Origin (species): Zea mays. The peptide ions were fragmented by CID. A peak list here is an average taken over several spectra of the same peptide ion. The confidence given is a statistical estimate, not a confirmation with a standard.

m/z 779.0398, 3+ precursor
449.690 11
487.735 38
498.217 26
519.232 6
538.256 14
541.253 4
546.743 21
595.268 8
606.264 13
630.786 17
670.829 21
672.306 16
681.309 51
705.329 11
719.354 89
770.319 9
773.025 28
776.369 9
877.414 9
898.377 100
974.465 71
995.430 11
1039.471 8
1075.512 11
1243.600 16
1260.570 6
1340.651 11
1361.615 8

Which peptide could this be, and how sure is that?
KEPGEGGDQPPPATPTAVSGGEEK
Reliability: near certain

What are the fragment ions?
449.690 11 b9^2
487.735 38 y10^2
498.217 26 b10^2
519.232 6 y5
538.256 14 y11^2
541.253 4 b5
546.743 21 b11^2
595.268 8 b12^2
606.264 13 y6
630.786 17 b13^2
670.829 21 y14^2
672.306 16 b14-H2O^2
681.309 51 b14^2
705.329 11 y7
719.354 89 y15^2
770.319 9 b8
773.025 28 precursor-H2O^3
776.369 9 y8
877.414 9 y9
898.377 100 b9
974.465 71 y10
995.430 11 b10
1039.471 8 y22^2
1075.512 11 y11
1243.600 16 y13
1260.570 6 b13
1340.651 11 y14
1361.615 8 b14

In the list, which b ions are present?
b5, b8, b9, b10, b11, b12, b13 and b14.

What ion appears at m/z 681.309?
You are looking at b14^2 at m/z 681.309, which corresponds to the first 14 residues (KEPGEGGDQPPPAT), charge 2+.